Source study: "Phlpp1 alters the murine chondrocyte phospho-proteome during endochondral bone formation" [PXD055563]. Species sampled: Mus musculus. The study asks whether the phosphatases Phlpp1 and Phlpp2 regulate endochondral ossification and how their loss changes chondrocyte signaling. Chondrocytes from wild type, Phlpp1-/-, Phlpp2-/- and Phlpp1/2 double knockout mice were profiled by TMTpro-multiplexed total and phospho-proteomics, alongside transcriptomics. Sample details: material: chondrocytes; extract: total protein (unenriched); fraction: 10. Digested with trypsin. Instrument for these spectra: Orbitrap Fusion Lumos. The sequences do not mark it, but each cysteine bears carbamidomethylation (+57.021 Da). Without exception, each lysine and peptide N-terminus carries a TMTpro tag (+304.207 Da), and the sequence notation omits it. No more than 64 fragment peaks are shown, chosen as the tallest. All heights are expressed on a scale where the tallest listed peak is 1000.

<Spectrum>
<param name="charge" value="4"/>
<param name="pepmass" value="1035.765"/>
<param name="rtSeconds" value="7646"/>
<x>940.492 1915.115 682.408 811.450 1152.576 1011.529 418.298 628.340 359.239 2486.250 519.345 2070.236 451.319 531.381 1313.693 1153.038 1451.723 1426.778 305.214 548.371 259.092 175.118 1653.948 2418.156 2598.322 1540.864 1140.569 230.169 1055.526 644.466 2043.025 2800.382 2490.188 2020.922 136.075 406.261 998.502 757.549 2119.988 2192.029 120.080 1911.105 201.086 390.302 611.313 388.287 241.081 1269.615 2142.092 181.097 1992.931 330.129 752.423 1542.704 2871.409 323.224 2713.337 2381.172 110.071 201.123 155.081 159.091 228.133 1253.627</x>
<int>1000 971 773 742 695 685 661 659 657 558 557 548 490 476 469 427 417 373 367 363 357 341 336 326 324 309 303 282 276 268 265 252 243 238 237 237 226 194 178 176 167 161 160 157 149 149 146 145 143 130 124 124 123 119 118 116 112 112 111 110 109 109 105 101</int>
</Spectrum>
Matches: unknown
Measured neutral mass: 4139.031 Da